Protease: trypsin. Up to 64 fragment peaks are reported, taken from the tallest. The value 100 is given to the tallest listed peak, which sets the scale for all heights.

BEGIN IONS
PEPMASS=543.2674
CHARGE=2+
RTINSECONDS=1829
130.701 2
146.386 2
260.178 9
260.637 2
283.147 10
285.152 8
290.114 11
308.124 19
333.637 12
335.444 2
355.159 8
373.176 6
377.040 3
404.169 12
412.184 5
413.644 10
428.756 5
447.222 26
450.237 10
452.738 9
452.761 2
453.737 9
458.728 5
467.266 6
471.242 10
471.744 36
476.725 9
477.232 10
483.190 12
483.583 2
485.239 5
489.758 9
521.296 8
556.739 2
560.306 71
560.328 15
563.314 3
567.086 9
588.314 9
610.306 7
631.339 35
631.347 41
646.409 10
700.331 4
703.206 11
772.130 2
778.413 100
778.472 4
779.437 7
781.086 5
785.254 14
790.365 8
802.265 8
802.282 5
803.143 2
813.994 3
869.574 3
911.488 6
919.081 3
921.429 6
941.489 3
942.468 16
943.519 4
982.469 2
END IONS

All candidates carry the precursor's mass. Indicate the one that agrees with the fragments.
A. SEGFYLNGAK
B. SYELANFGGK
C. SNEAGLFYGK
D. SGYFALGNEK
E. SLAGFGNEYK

Choice D, SGYFALGNEK. Matched b and y ions by option: 0 for A, 0 for B, 0 for C, 6 for D and 0 for E.

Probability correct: 99%
Assignments: y4 = 447.22 | y5 = 560.31 | y6 = 631.34 | y7 = 778.41 | y8^2 = 471.24 | b3 = 308.12 | y3-NH3 = 373.18 | b3-H2O = 290.11